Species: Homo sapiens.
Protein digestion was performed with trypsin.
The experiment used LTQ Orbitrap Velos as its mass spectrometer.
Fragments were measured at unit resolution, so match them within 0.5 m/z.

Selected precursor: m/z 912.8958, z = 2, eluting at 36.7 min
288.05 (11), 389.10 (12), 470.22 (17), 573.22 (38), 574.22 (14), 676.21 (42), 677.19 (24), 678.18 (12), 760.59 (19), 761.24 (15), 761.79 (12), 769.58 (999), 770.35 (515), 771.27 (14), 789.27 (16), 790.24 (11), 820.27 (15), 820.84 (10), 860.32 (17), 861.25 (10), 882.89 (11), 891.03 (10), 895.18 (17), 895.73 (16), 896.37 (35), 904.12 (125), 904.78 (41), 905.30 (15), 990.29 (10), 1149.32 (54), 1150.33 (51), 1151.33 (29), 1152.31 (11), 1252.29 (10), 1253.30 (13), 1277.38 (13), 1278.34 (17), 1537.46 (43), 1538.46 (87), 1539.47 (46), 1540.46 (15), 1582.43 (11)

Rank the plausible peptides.
WTPYQGCEALCCPEPK, probability 99%

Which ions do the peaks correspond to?
470.22 -> y4, 573.22 -> y5, 574.22 -> y5 isotope, 769.58 -> y14(2+), 789.27 -> y7, 790.24 -> y7 isotope, 904.12 -> parent-H2O(2+), 904.78 -> parent-NH3(2+), 1537.46 -> y14

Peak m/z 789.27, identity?
m/z 789.27 represents y7, namely the last 7 residues (LCCPEPK), charge 1+.